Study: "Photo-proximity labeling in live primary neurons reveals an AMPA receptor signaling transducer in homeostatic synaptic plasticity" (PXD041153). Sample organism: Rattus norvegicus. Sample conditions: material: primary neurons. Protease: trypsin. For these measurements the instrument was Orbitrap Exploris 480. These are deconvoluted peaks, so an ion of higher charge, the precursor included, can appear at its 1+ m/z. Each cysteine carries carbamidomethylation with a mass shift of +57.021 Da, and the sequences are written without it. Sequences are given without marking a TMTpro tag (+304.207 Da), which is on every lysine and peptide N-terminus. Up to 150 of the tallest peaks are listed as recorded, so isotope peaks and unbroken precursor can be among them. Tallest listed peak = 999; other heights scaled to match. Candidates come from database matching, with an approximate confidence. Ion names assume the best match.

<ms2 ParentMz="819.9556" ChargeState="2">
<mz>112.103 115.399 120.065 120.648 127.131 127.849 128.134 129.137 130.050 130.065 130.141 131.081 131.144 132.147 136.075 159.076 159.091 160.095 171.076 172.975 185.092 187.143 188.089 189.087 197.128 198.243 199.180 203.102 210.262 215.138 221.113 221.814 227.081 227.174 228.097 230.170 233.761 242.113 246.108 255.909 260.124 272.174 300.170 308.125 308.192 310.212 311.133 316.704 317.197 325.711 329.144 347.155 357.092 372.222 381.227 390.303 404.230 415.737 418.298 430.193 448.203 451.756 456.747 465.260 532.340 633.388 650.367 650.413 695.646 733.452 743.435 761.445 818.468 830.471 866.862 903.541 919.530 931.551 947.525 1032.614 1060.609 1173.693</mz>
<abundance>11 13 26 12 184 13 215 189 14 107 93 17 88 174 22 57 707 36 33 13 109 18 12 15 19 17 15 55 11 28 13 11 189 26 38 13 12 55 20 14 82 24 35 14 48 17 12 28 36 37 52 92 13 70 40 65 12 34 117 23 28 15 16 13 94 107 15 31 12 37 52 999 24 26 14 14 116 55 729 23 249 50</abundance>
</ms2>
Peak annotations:
mz,ion
120.065,y1
221.113,y2
418.298,b1
532.340,b2
633.388,b3
761.445,b4
947.525,b5
1060.609,b6
1173.693,b7
203.102,y2-H2O
260.124,y3-H2O
347.155,y4-H2O
448.203,y5-H2O
743.435,b4-H2O
390.303,a1
733.452,a4
919.530,a5
1032.614,a6
131.081,internal GT-CO
159.076,internal GT
171.076,internal TS-H2O
187.143,internal LT-CO
189.087,internal TS
197.128,internal LT-H2O
199.180,internal LL-CO
215.138,internal LT
227.174,internal LL
228.097,internal TSG-H2O
246.108,internal TSG
272.174,internal WL-CO
300.170,internal WL
159.091,W immonium
127.131,reporter ion
128.134,reporter ion
129.137,reporter ion
130.141,reporter ion
131.144,reporter ion
132.147,reporter ion
160.095,W immonium 13C
ID: INTQWLLTSGTT
Posterior probability: 0.99
Alternatives: none in contention
PTMs: only the fixed ones
Precursor mass error: +1.0 ppm
Explained intensity: 79%
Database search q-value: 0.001
From protein: Streptavidin (P22629)
Position in protein: 128-139
Protein's organism: Streptomyces avidinii
Precursor neutral mass: 1637.897 Da